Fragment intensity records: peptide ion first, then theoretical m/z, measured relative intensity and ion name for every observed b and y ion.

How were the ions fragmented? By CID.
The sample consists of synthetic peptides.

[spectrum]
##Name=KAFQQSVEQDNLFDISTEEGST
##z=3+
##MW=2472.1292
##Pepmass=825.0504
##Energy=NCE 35
MZ, INTENSITY, ion
1763.860, 1, b15
1684.718, 1, y15
1650.776, 1, b14
1555.676, 1, y14
1535.749, 1, b13
1427.617, 3, y13
1388.680, 1, b12
1312.590, 2, y12
1275.596, 5, b11
1198.547, 4, y11
1177.543, 59, b21++
1161.553, 6, b10
1105.516, 34, b19++
1085.463, 27, y10
1046.526, 10, b9
1040.995, 14, b18++
976.473, 12, b17++
938.395, 23, y9
925.950, 27, b16++
918.468, 23, b8
882.434, 100, b15++
789.425, 77, b7
768.378, 67, b13++
710.284, 46, y7
694.844, 89, b12++
690.357, 10, b6
638.302, 22, b11++
623.252, 9, y6
603.325, 12, b5
581.280, 12, b10++
523.767, 7, b9++
522.204, 2, y5
475.266, 7, b4
395.216, 1, b7++
393.162, 6, y4
347.208, 3, b3
264.119, 1, y3
238.137, 1, b4++

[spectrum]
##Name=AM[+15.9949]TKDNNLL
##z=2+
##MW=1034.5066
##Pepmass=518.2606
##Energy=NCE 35
MZ, INTENSITY, ion
964.477, 1, y8
904.419, 5, b8
817.441, 11, y7
791.335, 15, b7
716.394, 2, y6
677.292, 1, b6
588.299, 1, y5
563.249, 1, b5
482.742, 2, y8++
473.272, 1, y4
452.713, 100, b8++
448.222, 1, b4
409.224, 1, y7++
396.171, 19, b7++
359.229, 1, y3
339.150, 1, b6++
320.127, 3, b3
282.128, 1, b5++
245.186, 3, y2
219.080, 4, b2

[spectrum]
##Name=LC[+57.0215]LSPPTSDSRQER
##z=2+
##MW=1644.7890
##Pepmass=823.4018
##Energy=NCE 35
MZ, INTENSITY, ion
1471.685, 25, b13
1372.682, 1, y12
1342.642, 2, b12
1259.597, 3, y11
1214.583, 6, b11
1172.565, 11, y10
1075.513, 5, y9
1058.482, 16, b10
978.460, 1, y8
971.450, 20, b9
877.412, 3, y7
856.423, 3, b8
790.380, 7, y6
769.391, 12, b7
766.860, 11, y13++
736.346, 1, b13++
686.844, 21, y12++
675.353, 100, y5
671.825, 1, b12++
668.344, 1, b6
630.302, 22, y11++
607.795, 1, b11++
588.321, 4, y4
586.786, 70, y10++
571.291, 3, b5
538.260, 5, y9++
489.734, 1, y8++
474.238, 4, b4
439.210, 1, y7++
432.220, 6, y3
387.206, 4, b3
304.162, 2, y2
274.122, 10, b2

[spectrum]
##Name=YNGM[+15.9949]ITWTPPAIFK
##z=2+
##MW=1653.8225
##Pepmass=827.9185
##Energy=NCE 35
MZ, INTENSITY, ion
1508.724, 6, b13
1491.766, 1, y13
1377.724, 5, y12
1361.656, 11, b12
1320.702, 2, y11
1248.572, 4, b11
1177.535, 1, b10
1173.667, 16, y10
1080.482, 1, b9
1060.583, 43, y9
983.429, 19, b8
959.535, 26, y8
882.381, 13, b7
773.456, 55, y7
746.387, 4, y13++
696.302, 10, b6
689.365, 4, y12++
672.408, 100, y6
660.855, 5, y11++
595.254, 9, b5
587.337, 1, y10++
575.355, 5, y5
482.170, 7, b4
480.271, 6, y8++
478.302, 1, y4
407.265, 4, y3
387.231, 1, y7++
335.135, 1, b3
294.181, 7, y2
278.114, 2, b2

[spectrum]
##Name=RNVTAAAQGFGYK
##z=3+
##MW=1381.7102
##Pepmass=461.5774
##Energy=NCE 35
MZ, INTENSITY, ion
1073.549, 1, b11
1016.527, 1, b10
912.457, 3, y9
869.459, 1, b9
841.420, 5, y8
812.437, 1, b8
770.383, 26, y7
699.346, 64, y6
684.379, 15, b7
618.810, 47, b12++
613.342, 56, b6
571.287, 94, y5
556.790, 1, y11++
542.305, 41, b5
537.278, 15, b11++
514.266, 17, y4
508.767, 13, b10++
507.256, 1, y10++
471.267, 8, b4
456.732, 1, y9++
435.233, 32, b9++
421.214, 28, y8++
406.722, 55, b8++
385.695, 35, y7++
370.220, 4, b3
367.198, 15, y3
350.177, 22, y6++
342.693, 100, b7++
310.176, 5, y2
307.174, 37, b6++
286.147, 2, y5++
271.656, 5, b5++
271.151, 5, b2
257.637, 1, y4++
236.137, 5, b4++
185.614, 1, b3++
184.102, 1, y3++
147.113, 4, y1
136.079, 1, b2++

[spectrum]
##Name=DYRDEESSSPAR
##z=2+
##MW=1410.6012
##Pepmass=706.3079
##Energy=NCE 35
MZ, INTENSITY, ion
1296.582, 1, y11
1237.497, 1, b11
1166.460, 1, b10
1133.518, 1, y10
1069.407, 2, b9
982.375, 1, b8
977.417, 3, y9
895.343, 1, b7
862.390, 3, y8
808.311, 3, b6
733.348, 3, y7
679.268, 3, b5
648.794, 100, y11++
619.252, 1, b11++
604.305, 5, y6
583.733, 1, b10++
567.263, 2, y10++
550.226, 2, b4
535.207, 1, b9++
517.273, 1, y5
491.691, 1, b8++
489.212, 1, y9++
448.175, 1, b7++
435.199, 1, b3
430.241, 1, y4
367.177, 1, y7++
343.209, 1, y3
279.098, 1, b2
246.156, 1, y2

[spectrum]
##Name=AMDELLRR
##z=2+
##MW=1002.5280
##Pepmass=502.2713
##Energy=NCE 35
MZ, INTENSITY, ion
932.498, 1, y7
829.424, 28, b7
801.458, 4, y6
686.431, 1, y5
673.323, 1, b6
560.238, 2, b5
557.388, 5, y4
466.753, 5, y7++
447.154, 3, b4
444.304, 5, y3
415.215, 1, b7++
401.233, 15, y6++
343.719, 100, y5++
331.220, 2, y2
318.112, 5, b3
279.198, 18, y4++
203.085, 4, b2
175.119, 23, y1